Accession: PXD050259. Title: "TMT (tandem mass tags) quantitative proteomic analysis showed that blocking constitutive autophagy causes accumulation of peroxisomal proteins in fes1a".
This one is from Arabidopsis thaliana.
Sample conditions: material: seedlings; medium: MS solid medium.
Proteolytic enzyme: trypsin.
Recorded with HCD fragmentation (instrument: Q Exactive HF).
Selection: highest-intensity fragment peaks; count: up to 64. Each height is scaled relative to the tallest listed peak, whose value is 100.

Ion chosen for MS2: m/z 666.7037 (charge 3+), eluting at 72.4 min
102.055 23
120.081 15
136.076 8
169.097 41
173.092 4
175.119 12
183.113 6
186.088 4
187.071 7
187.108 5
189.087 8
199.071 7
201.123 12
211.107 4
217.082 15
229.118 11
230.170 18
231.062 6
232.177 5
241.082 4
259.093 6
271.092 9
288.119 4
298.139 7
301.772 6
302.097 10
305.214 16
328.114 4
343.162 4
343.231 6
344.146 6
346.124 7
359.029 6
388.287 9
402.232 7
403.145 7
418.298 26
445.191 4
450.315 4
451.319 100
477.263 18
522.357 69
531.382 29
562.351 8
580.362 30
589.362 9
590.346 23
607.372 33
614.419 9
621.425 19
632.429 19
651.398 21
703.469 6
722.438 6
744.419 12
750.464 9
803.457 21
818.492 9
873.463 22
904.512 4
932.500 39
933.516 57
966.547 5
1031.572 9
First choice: [TMTpro]-LITADDLDDAAEK[TMTpro] (firm)
PTMs: a TMTpro tag on the N-terminus and a TMTpro tag on K13
Molecular formula: C74[13C]14H146N16[15N]4O31
Calculated mass: 1997.0814 Da
Mass error: +3.9 ppm
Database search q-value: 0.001
Precursor neutral mass: 1997.089 Da
Order taken from the database: L7-D9
Assignments:
102.055  immonium E
288.119  internal TAD
302.097  internal ADD
305.214  cleaved tag
344.146  internal DDL
403.145  internal TADD
418.298  b1
451.319  y1
531.382  b2
562.351  y2-H2O
580.362  y2
614.419  b3-H2O
632.429  b3
651.398  y3
703.469  b4
722.438  y4
818.492  b5
933.516  b6